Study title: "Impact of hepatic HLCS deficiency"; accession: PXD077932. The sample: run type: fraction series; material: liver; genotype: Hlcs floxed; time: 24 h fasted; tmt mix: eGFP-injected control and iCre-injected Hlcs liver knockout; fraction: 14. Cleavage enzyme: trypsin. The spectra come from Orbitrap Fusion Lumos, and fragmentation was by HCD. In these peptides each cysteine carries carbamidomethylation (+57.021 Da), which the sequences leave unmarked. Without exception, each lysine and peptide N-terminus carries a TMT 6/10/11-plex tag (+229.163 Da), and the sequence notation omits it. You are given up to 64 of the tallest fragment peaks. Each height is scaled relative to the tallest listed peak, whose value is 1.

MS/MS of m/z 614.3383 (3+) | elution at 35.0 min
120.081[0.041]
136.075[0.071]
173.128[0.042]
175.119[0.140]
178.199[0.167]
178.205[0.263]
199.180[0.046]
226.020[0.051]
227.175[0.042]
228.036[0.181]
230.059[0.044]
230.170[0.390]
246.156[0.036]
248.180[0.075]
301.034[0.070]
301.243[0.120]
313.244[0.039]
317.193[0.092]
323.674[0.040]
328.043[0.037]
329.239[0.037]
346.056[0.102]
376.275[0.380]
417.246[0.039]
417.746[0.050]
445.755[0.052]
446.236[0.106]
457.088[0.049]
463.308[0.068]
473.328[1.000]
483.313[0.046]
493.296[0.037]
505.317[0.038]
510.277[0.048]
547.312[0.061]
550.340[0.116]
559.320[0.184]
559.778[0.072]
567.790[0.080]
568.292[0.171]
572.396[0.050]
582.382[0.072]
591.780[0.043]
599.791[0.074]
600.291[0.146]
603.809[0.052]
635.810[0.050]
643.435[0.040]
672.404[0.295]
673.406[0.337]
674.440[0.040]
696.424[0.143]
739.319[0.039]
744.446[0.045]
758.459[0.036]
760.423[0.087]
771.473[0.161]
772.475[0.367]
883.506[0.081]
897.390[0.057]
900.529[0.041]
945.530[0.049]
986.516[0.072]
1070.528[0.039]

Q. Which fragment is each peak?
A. 376.275 [y1 +K] | 473.328 [y2 +P] | 572.396 [y3 +V] | 643.435 [y4 +A] | 758.459 [y5 +D] | 329.239 [b1 +V] | 547.312 [b3 +M[+15.9949]A] | 760.423 [b5 +VN] | 599.791 [b9^2] | 483.313 [b3-CH4SO] | 582.382 [b4-CH4SO] | 696.424 [b5-CH4SO] | 301.243 [a1] | 230.170 [whole tag]

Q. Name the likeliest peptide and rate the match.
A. VM[+15.9949]AVNHGEDAVPK (confidence 99%)

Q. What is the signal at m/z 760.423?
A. The ion b5 gives the peak at m/z 760.423; it corresponds to the first 5 residues (VMAVN), charge 1+.